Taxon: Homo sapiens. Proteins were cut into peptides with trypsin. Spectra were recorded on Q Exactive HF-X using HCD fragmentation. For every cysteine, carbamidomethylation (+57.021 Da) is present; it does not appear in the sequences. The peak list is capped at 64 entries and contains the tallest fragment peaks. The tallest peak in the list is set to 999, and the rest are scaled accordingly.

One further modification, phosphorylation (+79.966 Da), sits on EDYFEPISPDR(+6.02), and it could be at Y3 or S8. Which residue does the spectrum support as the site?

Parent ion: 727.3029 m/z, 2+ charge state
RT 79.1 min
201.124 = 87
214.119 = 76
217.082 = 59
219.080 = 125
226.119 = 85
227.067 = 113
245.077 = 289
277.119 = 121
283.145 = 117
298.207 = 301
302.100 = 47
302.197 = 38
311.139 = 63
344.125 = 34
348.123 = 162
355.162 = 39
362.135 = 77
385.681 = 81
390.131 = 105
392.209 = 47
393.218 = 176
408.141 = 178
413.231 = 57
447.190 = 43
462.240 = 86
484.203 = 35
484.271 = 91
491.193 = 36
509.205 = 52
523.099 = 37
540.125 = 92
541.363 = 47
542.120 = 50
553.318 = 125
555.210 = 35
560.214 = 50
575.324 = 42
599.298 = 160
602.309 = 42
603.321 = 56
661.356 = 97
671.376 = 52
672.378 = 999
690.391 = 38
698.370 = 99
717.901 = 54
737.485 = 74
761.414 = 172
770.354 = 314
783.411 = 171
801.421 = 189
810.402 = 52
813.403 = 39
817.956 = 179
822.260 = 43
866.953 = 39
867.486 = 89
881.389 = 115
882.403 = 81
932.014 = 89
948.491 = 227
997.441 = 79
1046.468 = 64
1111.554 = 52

It is on S8, making the peptide EDYFEPIS(+79.97)PDR(+6.02). S8 accounts for y6²⁺ at 385.681, b3 at 408.141 and y6 at 770.354, which Y3 cannot do.

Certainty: 0.99
Fragment assignments: 672.378 -> y6-H3PO4, 770.354 -> y6, 245.077 -> b2, 948.491 -> y8-H3PO4, 801.421 -> y7-H3PO4, 408.141 -> b3, 393.218 -> y3, 277.119 -> internal FE, 283.145 -> internal YF-CO, 881.389 -> y7-H2O, 227.067 -> b2-H2O, 390.131 -> b3-H2O, 462.240 -> y4-H3PO4, 385.681 -> y6²⁺, 1046.468 -> y8, 311.139 -> internal YF, 217.082 -> a2, 1111.554 -> y9-H3PO4, 560.214 -> y4, 575.324 -> y5-H3PO4, 555.210 -> b4